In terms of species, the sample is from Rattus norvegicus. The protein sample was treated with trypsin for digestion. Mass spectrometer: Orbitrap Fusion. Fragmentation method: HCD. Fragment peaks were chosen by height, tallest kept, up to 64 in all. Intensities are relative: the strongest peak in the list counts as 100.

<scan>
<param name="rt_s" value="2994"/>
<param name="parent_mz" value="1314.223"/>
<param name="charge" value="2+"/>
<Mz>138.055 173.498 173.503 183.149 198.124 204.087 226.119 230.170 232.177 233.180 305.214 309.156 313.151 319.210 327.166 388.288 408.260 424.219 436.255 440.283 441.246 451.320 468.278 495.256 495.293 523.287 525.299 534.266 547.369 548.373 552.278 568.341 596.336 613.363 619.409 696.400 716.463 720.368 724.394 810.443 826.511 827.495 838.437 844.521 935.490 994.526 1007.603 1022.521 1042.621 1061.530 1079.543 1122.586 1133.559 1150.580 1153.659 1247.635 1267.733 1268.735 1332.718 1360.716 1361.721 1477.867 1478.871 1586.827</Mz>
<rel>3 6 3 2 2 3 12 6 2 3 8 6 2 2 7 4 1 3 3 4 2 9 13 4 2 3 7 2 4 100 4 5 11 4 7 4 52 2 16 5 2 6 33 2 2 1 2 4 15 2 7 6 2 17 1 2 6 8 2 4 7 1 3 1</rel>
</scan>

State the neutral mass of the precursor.
From (m/z − 1.00728) × 2 we get 2626.431 Da.

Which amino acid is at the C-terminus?
Lysine, symbol K.

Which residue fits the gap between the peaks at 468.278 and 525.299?
gap=57.021; residue=glycine (G); residue mass=57.021

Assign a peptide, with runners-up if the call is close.
[TMTpro]-YGAQNPSGAPLPQPTQPAPK[TMTpro] - 99%

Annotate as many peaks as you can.
y1 451.320
y2 548.373
y3 619.409
y4 716.463
y5 844.521
y7 1042.621
y9 1267.733
y11 1477.867
b1 468.278
b2 525.299
b3 596.336
b4 724.394
b5 838.437
b6 935.490
b7 1022.521
b8 1079.543
b9 1150.580
b10 1247.635
b11 1360.716
y5-17 827.495
y8-17 1153.659
b8-18 1061.530
b9-17 1133.559
a1 440.283
a3 568.341
a4 696.400
a5 810.443
a7 994.526
a9 1122.586
a11 1332.718
int(PQ-28) 198.124
int(PQ) 226.119
int(QPT-18) 309.156
int(PSGA) 313.151
int(QPT) 327.166
int(PQPT) 424.219
int(PLPQ) 436.255
int(PTQPA) 495.256
int(PSGAPL) 523.287
int(PQPTQ) 552.278
tag ion 305.214
y9 iso1 1268.735

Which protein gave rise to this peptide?
Ubiquitin-conjugating enzyme E2, J1 (Ube2j1, A0A8I6A9S4), residues 227 to 246.

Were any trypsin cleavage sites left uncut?
No.

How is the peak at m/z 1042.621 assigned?
The peak at m/z 1042.621 is y7: the last 7 residues (PTQPAPK), charge 1+.